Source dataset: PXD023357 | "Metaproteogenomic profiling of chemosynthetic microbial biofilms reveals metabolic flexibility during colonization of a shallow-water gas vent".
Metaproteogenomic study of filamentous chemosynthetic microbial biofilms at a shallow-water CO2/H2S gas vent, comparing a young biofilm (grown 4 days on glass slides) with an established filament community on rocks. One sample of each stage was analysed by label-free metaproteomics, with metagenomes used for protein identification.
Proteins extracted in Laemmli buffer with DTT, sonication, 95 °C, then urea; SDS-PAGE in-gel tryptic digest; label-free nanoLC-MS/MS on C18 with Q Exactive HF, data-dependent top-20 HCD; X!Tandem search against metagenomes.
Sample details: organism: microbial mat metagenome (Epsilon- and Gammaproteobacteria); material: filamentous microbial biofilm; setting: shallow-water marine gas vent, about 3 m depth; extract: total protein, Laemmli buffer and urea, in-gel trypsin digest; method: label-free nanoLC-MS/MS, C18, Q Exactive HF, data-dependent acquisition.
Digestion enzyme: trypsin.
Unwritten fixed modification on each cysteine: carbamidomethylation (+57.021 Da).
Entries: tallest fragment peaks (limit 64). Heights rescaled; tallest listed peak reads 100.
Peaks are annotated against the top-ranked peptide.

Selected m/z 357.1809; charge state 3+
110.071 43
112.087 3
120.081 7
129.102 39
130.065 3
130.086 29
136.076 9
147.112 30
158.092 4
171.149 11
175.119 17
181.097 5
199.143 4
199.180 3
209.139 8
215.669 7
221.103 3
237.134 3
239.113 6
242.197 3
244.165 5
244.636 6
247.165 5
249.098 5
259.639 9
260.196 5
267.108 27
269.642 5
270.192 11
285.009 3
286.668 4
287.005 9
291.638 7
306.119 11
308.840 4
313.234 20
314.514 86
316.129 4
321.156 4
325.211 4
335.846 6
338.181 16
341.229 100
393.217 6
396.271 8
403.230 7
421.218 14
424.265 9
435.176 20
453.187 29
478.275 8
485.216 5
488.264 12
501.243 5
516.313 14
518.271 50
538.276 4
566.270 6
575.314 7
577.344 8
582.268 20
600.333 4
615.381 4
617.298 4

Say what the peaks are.
y1	175.119
y2	338.181
y3	485.216
y4	582.268
y4(2+)	291.638
b2	270.192
b3	341.229
b4	488.264
b4(2+)	244.636
y1-NH3	158.092
y2-NH3	321.156
y3-CH4SO	421.218
y4-CH4SO	518.271
y4-CH4SO(2+)	259.639
b4-CH4SO	424.265
a2	242.197
a3	313.234
precursor-CH4SO(3+)	335.846
int AM(ox)P	316.129
Imm-R-NH3	112.087
Imm-Y	136.076

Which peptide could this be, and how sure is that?
* RLAM(ox)PM(ox)YR - 99%

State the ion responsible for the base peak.
m/z 341.229 is identified as b3, representing the first 3 residues (RLA), charge 1+.